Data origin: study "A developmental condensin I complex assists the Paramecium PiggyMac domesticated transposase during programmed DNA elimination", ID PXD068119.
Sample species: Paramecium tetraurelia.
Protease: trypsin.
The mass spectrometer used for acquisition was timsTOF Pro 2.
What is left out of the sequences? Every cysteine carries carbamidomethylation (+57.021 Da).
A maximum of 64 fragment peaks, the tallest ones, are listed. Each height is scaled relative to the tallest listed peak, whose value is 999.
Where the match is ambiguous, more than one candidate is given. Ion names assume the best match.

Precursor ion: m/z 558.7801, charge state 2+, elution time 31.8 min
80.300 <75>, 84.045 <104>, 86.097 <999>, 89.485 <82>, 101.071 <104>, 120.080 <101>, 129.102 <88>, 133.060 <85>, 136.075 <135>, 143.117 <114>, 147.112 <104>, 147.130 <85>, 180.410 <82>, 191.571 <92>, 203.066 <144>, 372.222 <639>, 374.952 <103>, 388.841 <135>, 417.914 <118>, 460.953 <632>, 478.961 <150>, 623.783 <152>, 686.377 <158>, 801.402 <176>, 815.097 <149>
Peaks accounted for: 86.10 -> immonium L/I, 372.22 -> y3, 801.40 -> y7, 686.38 -> y6, 203.07 -> b2, 84.05 -> immonium Q-NH3, 101.07 -> immonium Q, 147.11 -> y1, 129.10 -> y1-H2O
Likeliest peptide: SDLDSLNPQK
Reliability: 99%
Calculated mass: 1115.5459 Da
Precursor mass error: -0.2 ppm
Bonds covered: 5 of 9